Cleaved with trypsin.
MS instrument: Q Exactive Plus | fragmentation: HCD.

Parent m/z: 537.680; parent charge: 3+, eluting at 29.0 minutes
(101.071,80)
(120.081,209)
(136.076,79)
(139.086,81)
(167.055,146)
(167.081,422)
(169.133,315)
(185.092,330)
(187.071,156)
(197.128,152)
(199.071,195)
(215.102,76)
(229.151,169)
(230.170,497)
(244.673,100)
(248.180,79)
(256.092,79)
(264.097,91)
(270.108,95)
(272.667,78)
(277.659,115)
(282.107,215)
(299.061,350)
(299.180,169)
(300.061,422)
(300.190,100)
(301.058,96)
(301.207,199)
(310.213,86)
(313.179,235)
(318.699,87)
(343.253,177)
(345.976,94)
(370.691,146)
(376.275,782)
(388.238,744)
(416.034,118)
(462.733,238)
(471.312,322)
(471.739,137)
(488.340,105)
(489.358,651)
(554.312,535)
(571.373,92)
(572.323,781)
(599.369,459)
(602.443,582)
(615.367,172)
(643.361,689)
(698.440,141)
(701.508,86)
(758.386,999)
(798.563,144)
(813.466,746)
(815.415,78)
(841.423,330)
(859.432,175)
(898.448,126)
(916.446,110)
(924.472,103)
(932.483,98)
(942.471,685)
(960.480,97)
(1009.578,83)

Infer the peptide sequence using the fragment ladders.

The neutral mass is 1610.018 Da for the 3+ precursor at m/z 537.680.

y series, C-terminal end first, starting from the mass of water plus a proton (19.018):
y1 376.275: +357.257 = K(+229.16)
y2 489.358: +113.083 = L/I
y3 602.443: +113.085 = L/I
y4 701.508: +99.065 = V
y5 798.563: +97.055 = P
End of the y ladder to MH+: 812.46 = residues not identified by this step

We read the b series from the N-terminus, starting from a proton (1.007):
b1 343.253: +342.246 = L/I with the terminal +229.16
b2 471.312: +128.059 = Q
b3 599.369: +128.057 = Q
b4 698.440: +99.071 = V
b5 813.466: +115.026 = D
b7 1009.578: +196.112 = perhaps P + V (order unknown)
Between the last b ion and the whole peptide (MH+ - H2O): 583.44 = residues not identified by this step

[TMT6plex]-LQQVDPVLLK[TMT6plex] matches; calculated mass 1610.017 Da. The steps do not tell L from I, so the letters chosen there are not shown by the ladders.

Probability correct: 99%
Identified fragments: 376.275 [y1], 813.466 [b5], 489.358 [y2], 602.443 [y3], 230.170 [intact tag], 599.369 [b3], 471.312 [b2], 343.253 [b1], 798.563 [y5], 698.440 [b4], 571.373 [a3], 701.508 [y4], 310.213 [int(PVL)], 1009.578 [b7], 101.071 [Q immonium]